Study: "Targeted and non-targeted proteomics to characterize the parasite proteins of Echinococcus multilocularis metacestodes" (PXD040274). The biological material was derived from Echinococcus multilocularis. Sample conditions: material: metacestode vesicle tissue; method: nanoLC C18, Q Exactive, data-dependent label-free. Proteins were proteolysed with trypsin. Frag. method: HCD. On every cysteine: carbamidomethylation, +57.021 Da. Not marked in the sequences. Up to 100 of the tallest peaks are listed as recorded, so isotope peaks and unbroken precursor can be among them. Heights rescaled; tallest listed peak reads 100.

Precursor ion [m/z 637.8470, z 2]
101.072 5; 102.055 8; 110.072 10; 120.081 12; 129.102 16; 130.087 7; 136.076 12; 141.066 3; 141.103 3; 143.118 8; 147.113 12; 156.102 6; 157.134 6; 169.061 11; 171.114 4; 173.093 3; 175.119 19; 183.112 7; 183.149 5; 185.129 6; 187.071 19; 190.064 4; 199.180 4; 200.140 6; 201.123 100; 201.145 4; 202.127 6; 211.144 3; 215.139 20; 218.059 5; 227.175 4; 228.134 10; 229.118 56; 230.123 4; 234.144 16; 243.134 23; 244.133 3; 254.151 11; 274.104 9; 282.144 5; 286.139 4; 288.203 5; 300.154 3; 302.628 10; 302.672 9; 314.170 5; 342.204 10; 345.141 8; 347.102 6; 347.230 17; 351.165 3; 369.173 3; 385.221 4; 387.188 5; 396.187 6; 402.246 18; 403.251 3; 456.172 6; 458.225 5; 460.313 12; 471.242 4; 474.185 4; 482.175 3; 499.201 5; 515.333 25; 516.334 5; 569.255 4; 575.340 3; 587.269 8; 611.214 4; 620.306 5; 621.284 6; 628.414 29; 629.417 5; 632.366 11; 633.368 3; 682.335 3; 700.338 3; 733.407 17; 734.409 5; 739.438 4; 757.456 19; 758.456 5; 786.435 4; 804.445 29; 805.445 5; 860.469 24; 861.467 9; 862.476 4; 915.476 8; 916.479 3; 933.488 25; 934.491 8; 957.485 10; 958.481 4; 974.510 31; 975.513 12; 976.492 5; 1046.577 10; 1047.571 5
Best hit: DIIEATGDILSK
How sure: 99%
Competing matches: none
Mods: none; Share of listed intensity explained: 44%; Bonds covered: 10 of 11; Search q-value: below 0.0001; Protein match: 26S proteasome non-ATPase regulatory subunit 13 (EmuJ_001148200, A0A068YGJ1); Location: 64-75; Protein's organism: Echinococcus multilocularis
Marked peaks: 102.06 [immonium E], 129.10 [y1-H2O], 130.09 [y1-NH3], 147.11 [y1], 201.12 [a2], 202.13 [a2 13C], 229.12 [b2], 230.12 [b2 13C], 234.14 [y2], 274.10 [int TGD], 286.14 [int GDI], 314.17 [int IEA], 342.20 [b3], 345.14 [int ATGD], 347.23 [y3], 387.19 [int TGDI], 460.31 [y4], 471.24 [b4], 575.34 [y5], 632.37 [y6], 633.37 [y6 13C], 682.34 [b7-H2O], 700.34 [b7], 733.41 [y7], 734.41 [y7 13C], 786.44 [y8-H2O], 804.45 [y8], 805.45 [y8 13C], 915.48 [y9-H2O], 916.48 [y9-H2O 13C], 933.49 [y9], 934.49 [y9 13C], 1046.58 [y10], 1047.57 [y10 13C]